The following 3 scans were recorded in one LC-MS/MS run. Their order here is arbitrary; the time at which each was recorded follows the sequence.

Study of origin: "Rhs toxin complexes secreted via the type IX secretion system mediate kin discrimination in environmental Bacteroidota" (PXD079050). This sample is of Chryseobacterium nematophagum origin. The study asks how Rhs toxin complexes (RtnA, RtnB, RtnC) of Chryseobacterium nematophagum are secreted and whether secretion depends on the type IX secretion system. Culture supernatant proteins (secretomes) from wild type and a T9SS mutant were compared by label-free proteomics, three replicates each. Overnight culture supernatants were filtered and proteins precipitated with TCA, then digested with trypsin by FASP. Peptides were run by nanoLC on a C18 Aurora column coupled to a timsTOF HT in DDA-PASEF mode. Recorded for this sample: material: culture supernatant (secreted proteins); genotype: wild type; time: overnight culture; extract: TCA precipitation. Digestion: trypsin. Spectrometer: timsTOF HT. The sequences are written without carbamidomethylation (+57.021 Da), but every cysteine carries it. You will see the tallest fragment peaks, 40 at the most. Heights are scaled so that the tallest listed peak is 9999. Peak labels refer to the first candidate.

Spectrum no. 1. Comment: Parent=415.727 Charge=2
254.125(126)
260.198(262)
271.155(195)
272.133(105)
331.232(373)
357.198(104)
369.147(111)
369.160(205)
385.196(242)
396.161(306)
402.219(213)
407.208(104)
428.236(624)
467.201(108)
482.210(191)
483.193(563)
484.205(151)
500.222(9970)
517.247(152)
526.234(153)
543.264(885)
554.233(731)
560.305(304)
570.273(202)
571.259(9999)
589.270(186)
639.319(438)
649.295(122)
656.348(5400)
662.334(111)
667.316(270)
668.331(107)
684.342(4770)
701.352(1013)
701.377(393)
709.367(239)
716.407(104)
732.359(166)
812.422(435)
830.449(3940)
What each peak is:
mz,ion
254.125,b2-NH3
260.198,y2
271.155,b2
331.232,y3
357.198,a3
385.196,b3
482.210,b4-H2O
483.193,b4-NH3
500.222,b4
543.264,a5
554.233,b5-NH3
560.305,y5
571.259,b5
656.348,a6
667.316,b6-NH3
684.342,b6
716.407,y6
830.449,parent
Shortlist:
1. NRNDALK 0.99
Elution time: 17.5 minutes

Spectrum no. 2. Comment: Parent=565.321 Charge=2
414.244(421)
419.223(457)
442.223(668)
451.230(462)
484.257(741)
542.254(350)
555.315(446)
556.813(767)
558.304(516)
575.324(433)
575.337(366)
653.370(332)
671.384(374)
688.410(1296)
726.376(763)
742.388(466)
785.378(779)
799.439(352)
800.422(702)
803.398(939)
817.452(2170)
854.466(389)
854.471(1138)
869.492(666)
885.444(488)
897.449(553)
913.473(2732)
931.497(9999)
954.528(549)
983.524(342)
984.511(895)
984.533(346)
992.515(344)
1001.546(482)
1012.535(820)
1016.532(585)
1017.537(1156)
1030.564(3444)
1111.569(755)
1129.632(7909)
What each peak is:
mz,ion
419.223,y4
442.223,b4
555.315,b5
556.813,parent-NH3 2+
558.304,y5-NH3
575.324,y5
671.384,y6-NH3
688.410,y6
799.439,y7-H2O
800.422,y7-NH3
817.452,y7
869.492,b8
913.473,y8-H2O
931.497,y8
983.524,b9
984.533,b9 isotope
1030.564,y9
1129.632,parent
Shortlist:
1. VVNQ[Deamidated]IRGTNK 0.99
Elution time: 17.7 minutes

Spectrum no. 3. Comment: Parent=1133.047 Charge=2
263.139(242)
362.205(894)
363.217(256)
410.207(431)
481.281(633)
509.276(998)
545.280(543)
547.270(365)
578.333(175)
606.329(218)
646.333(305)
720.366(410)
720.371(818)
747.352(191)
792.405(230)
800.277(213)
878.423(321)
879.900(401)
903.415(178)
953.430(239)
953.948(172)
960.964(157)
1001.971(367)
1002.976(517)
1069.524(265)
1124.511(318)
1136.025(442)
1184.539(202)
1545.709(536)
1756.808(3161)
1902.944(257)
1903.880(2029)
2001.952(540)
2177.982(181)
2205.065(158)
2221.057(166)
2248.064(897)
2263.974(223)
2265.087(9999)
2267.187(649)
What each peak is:
mz,ion
263.139,b2
362.205,b3
481.281,a4
509.276,b4
547.270,y5
578.333,a5
606.329,b5
646.333,y6
720.371,b6
1001.971,y17 2+
1069.524,y9
1124.511,parent-NH3 2+
1184.539,y10
1545.709,y13
1756.808,y15
1903.880,y16
2265.087,parent
Shortlist:
1. YVVFPNPTYDEFFVGN[Deamidated]IDK 0.90
Elution time: 60.0 minutes